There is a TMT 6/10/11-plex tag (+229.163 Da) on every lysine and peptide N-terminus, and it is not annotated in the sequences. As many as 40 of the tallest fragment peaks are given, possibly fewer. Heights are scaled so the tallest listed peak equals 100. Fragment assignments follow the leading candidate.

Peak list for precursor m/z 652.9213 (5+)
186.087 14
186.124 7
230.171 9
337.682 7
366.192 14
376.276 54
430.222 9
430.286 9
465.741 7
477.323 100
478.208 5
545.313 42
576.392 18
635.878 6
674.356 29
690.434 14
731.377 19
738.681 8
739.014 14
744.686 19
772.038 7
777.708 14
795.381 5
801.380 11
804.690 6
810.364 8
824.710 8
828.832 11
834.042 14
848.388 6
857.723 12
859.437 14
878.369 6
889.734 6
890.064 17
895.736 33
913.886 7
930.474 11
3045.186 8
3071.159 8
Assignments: 477.323 [y2], 376.276 [y1], 545.313 [b3], 674.356 [b4], 731.377 [b5], 744.686 [y18 3+], 576.392 [y3], 690.434 [y4], 859.437 [b6], 777.708 [y19 3+], 186.087 [int(GQ)], 930.474 [b7], 801.380 [y20 3+], 430.286 [b2], 230.171 [intact tag], 635.878 [y10 2+]
Possible identities:
* SLDEGQAVSYDVEQSDRGPQAANVTK with a calcium ion in place of two protons (+37.947 Da) (unlocalised): 0.40
Observed mass: 3259.570 Da

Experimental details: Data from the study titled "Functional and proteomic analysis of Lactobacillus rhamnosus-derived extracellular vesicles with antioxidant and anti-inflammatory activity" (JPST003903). Sample: Lacticaseibacillus rhamnosus. Recorded for this sample: strain: BS-Pro-8 (KCTC 15876BP); material: bacterial vesicles (extracellular vesicles and cell-derived vesicles, pooled); method: TMT 6-plex, nano-LC C18, Orbitrap Exploris 480; tmt channels: extracellular vesicles and cell-derived vesicles. Proteolysis: trypsin. Which fragmentation method? HCD.